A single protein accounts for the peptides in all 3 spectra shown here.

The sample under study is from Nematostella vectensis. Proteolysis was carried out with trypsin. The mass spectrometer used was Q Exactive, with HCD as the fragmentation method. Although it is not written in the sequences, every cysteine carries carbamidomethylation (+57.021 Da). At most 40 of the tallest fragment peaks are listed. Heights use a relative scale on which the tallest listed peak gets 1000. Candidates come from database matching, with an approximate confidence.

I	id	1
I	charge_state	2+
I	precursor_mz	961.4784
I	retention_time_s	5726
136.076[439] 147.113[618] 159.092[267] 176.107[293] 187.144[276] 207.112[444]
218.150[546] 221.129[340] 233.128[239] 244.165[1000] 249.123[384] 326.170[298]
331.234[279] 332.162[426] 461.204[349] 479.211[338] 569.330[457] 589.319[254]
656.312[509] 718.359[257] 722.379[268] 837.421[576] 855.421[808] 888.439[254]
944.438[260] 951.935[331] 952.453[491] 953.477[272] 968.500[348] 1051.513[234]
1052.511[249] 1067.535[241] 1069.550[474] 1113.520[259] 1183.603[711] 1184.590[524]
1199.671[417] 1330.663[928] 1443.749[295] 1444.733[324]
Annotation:
* 147.113 = y1 +K
* 218.150 = y2 +A
* 331.234 = y3 +L
* 589.319 = y5 +EE
* 718.359 = y6 +E
* 855.421 = y7 +H
* 968.500 = y8 +L
* 1069.550 = y9 +T
* 1183.603 = y10 +N
* 1330.663 = y11 +F
* 1443.749 = y12 +L
* 722.379 = y12²⁺
* 837.421 = y14²⁺ +TE
* 249.123 = b2 +FT
* 479.211 = b4 +TE
* 1067.535 = b9
* 332.162 = b3-H2O
* 461.204 = b4-H2O
* 221.129 = a2
Rank 1: FTTELFNTLHEEELAK
Reliability: 99%

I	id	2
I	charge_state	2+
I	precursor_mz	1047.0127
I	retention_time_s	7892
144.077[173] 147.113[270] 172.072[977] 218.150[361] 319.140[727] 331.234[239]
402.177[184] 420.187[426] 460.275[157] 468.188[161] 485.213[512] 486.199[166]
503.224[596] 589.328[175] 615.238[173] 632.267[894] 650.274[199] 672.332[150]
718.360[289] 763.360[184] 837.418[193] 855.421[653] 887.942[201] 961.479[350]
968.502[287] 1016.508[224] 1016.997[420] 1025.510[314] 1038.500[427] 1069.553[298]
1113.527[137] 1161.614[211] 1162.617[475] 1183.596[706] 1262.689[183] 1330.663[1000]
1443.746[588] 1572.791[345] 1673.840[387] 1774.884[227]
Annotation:
* 147.113 = y1 +K
* 218.150 = y2 +A
* 331.234 = y3 +L
* 460.275 = y4 +E
* 718.360 = y6 +EE
* 855.421 = y7 +H
* 968.502 = y8 +L
* 1069.553 = y9 +T
* 1183.596 = y10 +N
* 1330.663 = y11 +F
* 1443.746 = y12 +L
* 1572.791 = y13 +E
* 1673.840 = y14 +T
* 837.418 = y14²⁺
* 1774.884 = y15 +T
* 887.942 = y15²⁺
* 961.479 = y16²⁺ +F
* 172.072 = b1 +[Carbamyl]-Q
* 319.140 = b2 +F
* 420.187 = b3 +T
* 650.274 = b5 +TE
* 763.360 = b6 +L
* 402.177 = b3-H2O
* 503.224 = b4-H2O
* 632.267 = b5-H2O
* 144.077 = a1
* 1038.500 = prec-NH3²⁺
Rank 1: [Carbamyl]-QFTTELFNTLHEEELAK
Reliability: 90%

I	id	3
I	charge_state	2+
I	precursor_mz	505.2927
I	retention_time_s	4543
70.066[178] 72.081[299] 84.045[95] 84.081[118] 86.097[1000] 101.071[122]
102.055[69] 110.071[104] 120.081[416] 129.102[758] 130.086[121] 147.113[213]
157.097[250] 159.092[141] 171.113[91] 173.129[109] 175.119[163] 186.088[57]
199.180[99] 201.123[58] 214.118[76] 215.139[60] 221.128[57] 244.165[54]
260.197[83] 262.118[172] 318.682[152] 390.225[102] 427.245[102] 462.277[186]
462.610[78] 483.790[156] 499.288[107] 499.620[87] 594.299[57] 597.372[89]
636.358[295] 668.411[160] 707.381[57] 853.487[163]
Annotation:
* 147.113 = y1 +K
* 260.197 = y2 +L
* 597.372 = y5 +SHL
* 668.411 = y6 +A
* 853.487 = y8 +GQ
* 427.245 = y8²⁺
* 157.097 = b1 +[Carbamyl]-L
* 214.118 = b2 +G
* 130.086 = y1-NH3
* 390.225 = y7-NH3²⁺
* 129.102 = a1
* 186.088 = int. GQ
* 84.045 = immonium Q-NH3
* 84.081 = immonium K-NH3
* 86.097 = immonium L/I
* 101.071 = immonium Q
* 110.071 = immonium H
Rank 1: [Carbamyl]-LGQASHLLK
Reliability: 85%

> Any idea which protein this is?
Malate synthase (NEMVEDRAFT_v1g160432, A7RM90).

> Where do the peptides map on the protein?
QFTTELFNTLHEEELAK (470-486), FTTELFNTLHEEELAK (471-486), LGQASHLLK (495-503).

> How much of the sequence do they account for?
The protein has 530 residues and they cover 26 of them (5%).